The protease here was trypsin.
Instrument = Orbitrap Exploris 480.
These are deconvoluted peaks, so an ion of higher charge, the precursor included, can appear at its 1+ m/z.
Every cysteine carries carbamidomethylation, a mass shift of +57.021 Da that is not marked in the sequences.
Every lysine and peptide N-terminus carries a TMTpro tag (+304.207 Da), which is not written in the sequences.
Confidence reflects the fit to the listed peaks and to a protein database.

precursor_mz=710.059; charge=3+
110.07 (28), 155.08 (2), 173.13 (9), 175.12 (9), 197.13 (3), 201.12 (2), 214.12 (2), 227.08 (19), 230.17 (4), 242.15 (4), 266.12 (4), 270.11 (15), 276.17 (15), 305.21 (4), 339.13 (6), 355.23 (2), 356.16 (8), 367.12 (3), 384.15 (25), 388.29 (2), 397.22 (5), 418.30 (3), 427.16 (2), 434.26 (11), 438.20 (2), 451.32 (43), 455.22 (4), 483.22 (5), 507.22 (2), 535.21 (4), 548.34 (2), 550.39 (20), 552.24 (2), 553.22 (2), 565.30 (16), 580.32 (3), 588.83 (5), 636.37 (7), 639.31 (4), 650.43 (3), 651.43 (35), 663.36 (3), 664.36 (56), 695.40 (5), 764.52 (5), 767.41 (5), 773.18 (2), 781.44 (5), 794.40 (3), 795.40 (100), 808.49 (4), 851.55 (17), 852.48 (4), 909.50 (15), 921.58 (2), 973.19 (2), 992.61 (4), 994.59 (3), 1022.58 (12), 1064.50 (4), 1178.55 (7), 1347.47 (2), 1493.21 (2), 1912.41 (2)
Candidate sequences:
1. EMVMPGDNVSITVK, 99%
Elemental formula: C80[13C]14H160N18[15N]4O28S2; Bonds covered: 11 of 13; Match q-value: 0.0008; Precursor neutral mass: 2127.155 Da
Fragment assignments: 795.40 = b4 | 664.36 = b3 | 451.32 = y1 | 651.43 = y3 | 384.15 = internal PGDN | 550.39 = y2 | 851.55 = y5 | 565.30 = b2 | 270.11 = internal PGD | 434.26 = b1 | 173.13 = internal SI-CO | 1178.55 = b8 | 636.37 = a3 | 483.22 = internal PGDNV | 764.52 = y4 | 767.41 = a4 | 305.21 = tag ion | 1064.50 = b7 | 214.12 = internal NV | 201.12 = internal SI | 155.08 = internal PG